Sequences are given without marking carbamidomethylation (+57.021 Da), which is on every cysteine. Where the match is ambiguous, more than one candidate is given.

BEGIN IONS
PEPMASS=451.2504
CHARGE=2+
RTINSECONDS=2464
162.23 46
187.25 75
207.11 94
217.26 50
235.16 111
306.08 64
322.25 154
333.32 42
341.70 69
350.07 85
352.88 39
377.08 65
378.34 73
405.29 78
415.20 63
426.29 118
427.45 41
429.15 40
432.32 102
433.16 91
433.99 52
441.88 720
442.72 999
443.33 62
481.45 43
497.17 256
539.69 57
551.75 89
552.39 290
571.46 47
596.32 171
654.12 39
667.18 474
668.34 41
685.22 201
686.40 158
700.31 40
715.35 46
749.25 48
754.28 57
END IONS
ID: FSAVALCK[+6.0201] [99%]
Formula: C34[13C]6H66N10O11S | Calculated mass: 900.4835 Da | Mass error: +3.1 ppm | Source protein: Ubiquitin carboxyl-terminal hydrolase isozyme L1 (Uchl1, Q9R0P9) | Protein positions: 214-221 | Neutral mass: 900.486 Da
Assigned peaks: 426.29: y3, 497.17: y4, 596.32: y5, 667.18: y6, 754.28: y7, 235.16: b2, 306.08: b3, 405.29: b4, 749.25: b7, 217.26: b2-18, 207.11: a2, 441.88: prec-18^2, 427.45: y3 M+1, 668.34: y6 M+1

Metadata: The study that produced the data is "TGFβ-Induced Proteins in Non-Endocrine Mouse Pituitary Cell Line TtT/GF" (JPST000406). The sample derives from Mus musculus. Experimental condition: strain: TtT/GF; material: cultured cells; silac mix: vehicle (light) and TGFβ (heavy); fraction: fraction 19. Proteolysis was carried out with trypsin. For these measurements the instrument was LTQ Orbitrap. Low-resolution MS/MS; allow 0.5 m/z on fragment masses.